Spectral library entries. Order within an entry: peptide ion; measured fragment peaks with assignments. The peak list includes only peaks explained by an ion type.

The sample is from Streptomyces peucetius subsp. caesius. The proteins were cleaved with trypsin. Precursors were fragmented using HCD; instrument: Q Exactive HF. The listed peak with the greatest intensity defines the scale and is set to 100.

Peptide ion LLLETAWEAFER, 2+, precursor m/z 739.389
	m/z = 102.055; y = 18; annotation = immonium E
	m/z = 120.081; y = 76; annotation = immonium F
	m/z = 158.093; y = 14; annotation = y1-NH3
	m/z = 159.092; y = 18; annotation = immonium W
	m/z = 175.119; y = 69; annotation = y1
	m/z = 199.181; y = 100; annotation = a2
	m/z = 227.176; y = 83; annotation = b2
	m/z = 522.268; y = 33; annotation = y4
	m/z = 651.309; y = 21; annotation = y5
	m/z = 837.395; y = 45; annotation = y6
	m/z = 908.421; y = 31; annotation = y7
	m/z = 1009.472; y = 59; annotation = y8
	m/z = 1138.520; y = 40; annotation = y9
	m/z = 1251.604; y = 44; annotation = y10
How sure: 0.99